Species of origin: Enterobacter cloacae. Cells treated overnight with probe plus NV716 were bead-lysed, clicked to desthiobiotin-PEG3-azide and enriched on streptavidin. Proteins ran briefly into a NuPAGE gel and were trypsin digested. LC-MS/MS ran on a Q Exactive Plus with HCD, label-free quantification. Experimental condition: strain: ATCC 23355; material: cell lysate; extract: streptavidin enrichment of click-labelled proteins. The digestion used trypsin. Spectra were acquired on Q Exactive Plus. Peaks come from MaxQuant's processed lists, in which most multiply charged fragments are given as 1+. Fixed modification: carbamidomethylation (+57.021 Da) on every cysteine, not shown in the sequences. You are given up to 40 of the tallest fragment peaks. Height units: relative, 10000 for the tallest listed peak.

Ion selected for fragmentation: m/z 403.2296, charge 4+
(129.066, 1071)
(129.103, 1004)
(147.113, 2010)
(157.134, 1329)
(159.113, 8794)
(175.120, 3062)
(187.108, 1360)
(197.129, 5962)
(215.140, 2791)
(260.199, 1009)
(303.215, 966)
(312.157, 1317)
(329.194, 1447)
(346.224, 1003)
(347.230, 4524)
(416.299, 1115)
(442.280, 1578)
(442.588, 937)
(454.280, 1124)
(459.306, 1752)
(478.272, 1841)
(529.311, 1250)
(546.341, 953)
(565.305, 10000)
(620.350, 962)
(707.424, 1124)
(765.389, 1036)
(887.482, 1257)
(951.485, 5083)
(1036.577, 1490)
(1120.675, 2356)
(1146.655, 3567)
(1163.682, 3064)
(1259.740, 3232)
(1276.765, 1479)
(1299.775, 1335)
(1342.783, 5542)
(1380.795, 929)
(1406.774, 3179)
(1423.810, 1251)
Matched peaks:
a2: 159.113
b8: 951.485
y9-NH3: 1146.655
y10-NH3: 1259.740
y11-NH3: 1406.774
y9: 1163.682
y1: 175.120
y3: 459.306
y3-NH3: 442.280
y10: 1276.765
y2-NH3: 329.194
b2: 187.108
y11: 1423.810
y4-NH3: 529.311
y2: 346.224
y4: 546.341
Peptide candidates:
  SVM[+15.9949]LHRPNLSLK[+43.0058]R	90%
Modifications: oxidation on M3 and carbamylation on K12
Calculated mass: 1608.8882 Da
Precursor error: +0.7 ppm